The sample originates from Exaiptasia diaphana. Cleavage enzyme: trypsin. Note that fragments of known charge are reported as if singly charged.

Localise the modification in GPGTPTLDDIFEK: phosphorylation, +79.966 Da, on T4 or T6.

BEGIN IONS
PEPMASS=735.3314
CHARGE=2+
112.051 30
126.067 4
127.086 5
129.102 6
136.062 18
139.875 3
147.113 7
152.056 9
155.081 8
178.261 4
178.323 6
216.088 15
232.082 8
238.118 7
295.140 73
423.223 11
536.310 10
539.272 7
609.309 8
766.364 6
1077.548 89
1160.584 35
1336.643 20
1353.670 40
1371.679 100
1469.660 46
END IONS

When tested against y9(2+) at 539.272 and y9 at 1077.548, the placement at T4 holds and the placement at T6 does not. Localized to T4: GPGT(ph)PTLDDIFEK.

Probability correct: 0.99
Assigned peaks:
147.113 → y1
423.223 → y3
536.310 → y4
766.364 → y6
1077.548 → y9
539.272 → y9(2+)
155.081 → b2
129.102 → y1-H2O
1160.584 → y10-H3PO4
609.309 → y11-H3PO4(2+)
295.140 → b4-H3PO4
127.086 → a2
1469.660 → parent